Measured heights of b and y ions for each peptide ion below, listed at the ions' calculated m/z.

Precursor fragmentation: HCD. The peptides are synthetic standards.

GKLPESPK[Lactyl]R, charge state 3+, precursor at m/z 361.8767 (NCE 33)
175.119 100 y1
186.124 78 b2
236.648 32 y3(2+)
280.164 2 y4(2+)
299.208 24 b3
375.235 30 y2
396.261 10 b4
455.256 11 b8(2+)
472.288 83 y3
525.303 8 b5
559.320 29 y4
688.362 6 y5

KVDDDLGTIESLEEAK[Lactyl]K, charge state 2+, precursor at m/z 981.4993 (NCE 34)
147.113 86 y1
228.171 17 b2
343.198 35 b3
347.229 84 y2
418.266 32 y3
458.225 24 b4
547.309 16 y4
573.251 22 b5
676.351 20 y5
876.467 36 y7
917.452 100 y16(2+)
1005.510 37 y8
1276.663 41 y11

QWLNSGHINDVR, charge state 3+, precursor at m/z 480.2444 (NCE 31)
175.119 24 y1
195.111 1 y3(2+)
252.132 1 y4(2+)
274.187 100 y2
308.674 1 y5(2+)
315.145 3 b2
377.204 6 y6(2+)
405.714 2 y7(2+)
449.230 6 y8(2+)
503.257 17 y4
506.252 13 y9(2+)
542.272 1 b4
562.794 7 y10(2+)
616.341 17 y5
629.304 1 b5
655.834 1 y11(2+)
753.400 3 y6
810.422 3 y7
897.454 1 y8
1011.497 1 y9

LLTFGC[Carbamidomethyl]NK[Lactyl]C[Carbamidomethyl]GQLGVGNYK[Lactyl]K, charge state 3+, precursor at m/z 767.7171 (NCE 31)
147.113 38 y1
227.175 23 b2
328.223 18 b3
347.229 27 y2
475.292 1 b4
475.769 12 y8(2+)
510.292 20 y3
532.313 2 b5
539.798 1 y9(2+)
612.281 4 b10(2+)
624.335 4 y4
681.357 45 y5
780.425 14 y6
806.387 21 b7
837.446 100 y7
950.531 19 y8
1006.503 6 b8
1135.611 10 y10
1223.555 5 b10
1464.697 3 b12
1495.757 2 y12

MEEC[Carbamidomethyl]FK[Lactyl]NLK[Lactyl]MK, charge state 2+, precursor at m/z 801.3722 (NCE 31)
147.113 100 y1
261.090 99 b2
278.153 73 y2
390.133 37 b3
453.260 6 y6(2+)
478.269 69 y3
562.741 1 b8(2+)
591.353 30 y4
662.799 3 b9(2+)
705.396 59 y5
728.319 3 b10(2+)
905.512 56 y6
1052.581 44 y7

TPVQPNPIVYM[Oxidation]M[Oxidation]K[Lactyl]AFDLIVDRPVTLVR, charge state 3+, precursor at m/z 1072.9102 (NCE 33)
175.119 58 y1
199.108 64 b2
298.176 85 b3
420.774 39 y7(2+)
426.235 100 b4
637.330 16 b6
640.906 61 y11(2+)
684.440 36 y6
807.472 14 y14(2+)
840.541 69 y7
907.530 15 y15(2+)
946.536 13 b9
981.048 8 y16(2+)
1136.097 12 y18(2+)
1185.632 7 y19(2+)
1280.805 40 y11
1290.700 16 y21(2+)
1396.248 40 y23(2+)
1509.811 8 y25(2+)

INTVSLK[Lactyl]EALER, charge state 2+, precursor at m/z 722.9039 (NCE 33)
175.119 77 y1
228.134 23 b2
304.162 18 y2
329.182 100 b3
428.250 70 b4
515.282 49 b5
617.325 21 y5
628.366 68 b6
1217.674 27 y10

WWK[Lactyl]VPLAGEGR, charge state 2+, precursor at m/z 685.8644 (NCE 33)
175.119 5 y1
232.140 6 y2
350.193 4 y7(2+)
373.166 12 b2
418.204 5 y4
489.242 7 y5
573.282 27 b3
592.825 1 y10(2+)
602.326 4 y6
672.350 3 b4
699.378 100 y7
798.447 36 y8
998.563 50 y9
1184.642 5 y10

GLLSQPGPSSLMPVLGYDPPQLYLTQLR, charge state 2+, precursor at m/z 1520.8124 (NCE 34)
171.113 6 b2
175.119 6 y1
284.197 5 b3
371.229 4 b4
517.309 5 y4
906.541 5 y7
1228.705 100 y10
1873.022 12 y16

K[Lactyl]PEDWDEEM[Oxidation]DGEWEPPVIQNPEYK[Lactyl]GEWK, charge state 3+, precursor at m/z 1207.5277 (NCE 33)
147.113 15 y1
333.192 22 y2
519.256 23 y4
719.372 20 y5
878.949 100 y14(2+)
1101.437 18 b8
1108.531 34 y8
1222.574 25 y9
1756.891 21 y14

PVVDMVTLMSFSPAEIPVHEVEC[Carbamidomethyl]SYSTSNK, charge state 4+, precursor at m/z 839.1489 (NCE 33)
147.113 10 y1
197.128 40 b2
261.156 19 y2
296.197 24 b3
348.188 20 y3
411.224 97 b4
449.235 18 y4
536.267 27 y5
542.264 51 b5
641.333 52 b6
682.986 9 y18(3+)
699.331 12 y6
720.807 23 y12(2+)
742.380 53 b7
770.341 7 y13(2+)
786.363 12 y7
818.867 55 y14(2+)
855.464 37 b8
875.409 23 y15(2+)
939.931 16 y16(2+)
946.393 17 y8
975.449 27 y17(2+)
986.505 11 b9
1023.975 100 y18(2+)
1067.491 29 y19(2+)
1073.537 8 b10
1075.436 29 y9
1141.026 7 y20(2+)
1174.505 27 y10
1184.542 13 y21(2+)
1303.547 32 y11
1440.606 26 y12
1539.674 6 y13
1636.727 97 y14

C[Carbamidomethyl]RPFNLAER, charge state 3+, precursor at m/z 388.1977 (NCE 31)
152.584 1 y2(2+)
159.073 5 b2(2+)
175.119 100 y1
188.103 4 y3(2+)
207.600 2 b3(2+)
244.645 3 y4(2+)
281.134 3 b4(2+)
304.162 52 y2
317.139 25 b2
338.155 7 b5(2+)
375.199 73 y3
375.201 73 y6(2+)
394.697 3 b6(2+)
414.192 5 b3
430.216 2 b7(2+)
488.283 27 y4
501.778 2 y8(2+)
561.260 27 b4
602.326 11 y5
675.303 41 b5
749.394 1 y6
788.387 3 b6

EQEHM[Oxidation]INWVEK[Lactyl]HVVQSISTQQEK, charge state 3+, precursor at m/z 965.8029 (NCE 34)
147.113 88 y1
258.108 31 b2
276.155 28 y2
404.214 18 y3
633.320 36 y5
692.365 31 y12(2+)
720.352 66 y6
825.372 28 b12(2+)
833.436 23 y7
920.468 49 y8
1048.527 68 y9
1056.540 47 y17(2+)
1084.452 28 b8
1113.082 21 y18(2+)
1147.595 100 y10
1186.599 35 y19(2+)
1246.664 58 y11
1312.563 29 b10

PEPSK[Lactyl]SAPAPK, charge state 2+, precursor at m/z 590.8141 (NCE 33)
147.113 3 y1
227.103 43 b2
242.150 1 y5(2+)
244.166 38 y2
315.203 3 y3
324.155 1 b3
349.671 1 b6(2+)
385.724 2 y7(2+)
411.187 1 b4
412.255 27 y4
429.240 4 y8(2+)
433.716 1 b8(2+)
477.766 92 y9(2+)
483.293 9 y5
542.288 1 y10(2+)
570.325 18 y6
611.304 2 b5
698.336 1 b6
769.373 3 b7
770.441 11 y7
857.473 20 y8
866.425 1 b8
937.463 3 b9
954.525 100 y9
1083.568 6 y10